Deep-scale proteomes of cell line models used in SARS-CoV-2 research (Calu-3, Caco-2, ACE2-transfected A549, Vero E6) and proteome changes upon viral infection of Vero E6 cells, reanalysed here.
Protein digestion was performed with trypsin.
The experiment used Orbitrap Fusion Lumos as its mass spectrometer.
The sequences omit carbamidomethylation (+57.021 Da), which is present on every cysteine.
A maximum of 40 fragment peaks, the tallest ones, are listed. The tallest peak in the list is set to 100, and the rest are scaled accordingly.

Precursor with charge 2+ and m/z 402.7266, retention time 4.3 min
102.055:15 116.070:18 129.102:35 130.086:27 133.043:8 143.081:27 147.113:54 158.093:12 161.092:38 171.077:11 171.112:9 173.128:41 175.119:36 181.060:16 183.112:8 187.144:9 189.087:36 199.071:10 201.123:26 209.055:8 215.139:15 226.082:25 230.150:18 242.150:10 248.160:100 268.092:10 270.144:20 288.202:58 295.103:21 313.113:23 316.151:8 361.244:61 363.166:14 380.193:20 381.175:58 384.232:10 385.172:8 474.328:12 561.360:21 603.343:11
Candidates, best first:
  ENSIITK - 50%
  ENSLITK - 50%
Neutral mass: 803.439 Da
Assignments for the first candidate: 102.055: a1, 129.102: y1-H2O, 130.086: y1-NH3, 147.113: y1, 226.082: b2-H2O, 230.150: y2-H2O, 248.160: y2, 313.113: b3-H2O, 361.244: y3, 474.328: y4, 561.360: y5